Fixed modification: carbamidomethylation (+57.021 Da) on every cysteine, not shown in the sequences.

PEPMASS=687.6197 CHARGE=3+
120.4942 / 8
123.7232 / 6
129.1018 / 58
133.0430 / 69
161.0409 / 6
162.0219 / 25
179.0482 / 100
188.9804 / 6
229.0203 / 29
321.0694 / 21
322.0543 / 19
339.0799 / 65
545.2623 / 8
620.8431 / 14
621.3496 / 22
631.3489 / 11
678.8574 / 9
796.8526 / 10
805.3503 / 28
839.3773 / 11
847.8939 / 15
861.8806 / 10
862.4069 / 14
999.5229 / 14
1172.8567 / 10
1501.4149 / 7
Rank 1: KKCTLTQDSQCSDGLCC (90%)
Modifications: only the fixed ones | Chemical formula: C78H133N25O32S4 | Monoisotopic mass: 2059.8431 Da | Precursor mass error: -2.8 ppm | Measured neutral mass: 2059.837 Da
Fragment matches: 179.0482 is y1 | 133.0430 is immonium C(cam) | 339.0799 is y2 | 129.1018 is b2^2+ | 805.3503 is b14^2+ | 321.0694 is y2-H2O | 631.3489 is b5 | 796.8526 is b14-NH3^2+ | 861.8806 is b15^2+

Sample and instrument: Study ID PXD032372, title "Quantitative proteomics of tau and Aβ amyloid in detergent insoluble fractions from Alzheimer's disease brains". The analysed material came from Homo sapiens. Sarkosyl-insoluble pellets from frontal cortex of Alzheimer's disease brains were analysed by quantitative proteomics to measure amyloid-beta and tau peptides and their modifications. All runs are from AD brains; there is no control group. The sample: material: frontal cortex; clinical group: Alzheimer's disease. Proteins were cut into peptides with Lys-N. Fragmentation was carried out by HCD, with Orbitrap Eclipse as the instrument.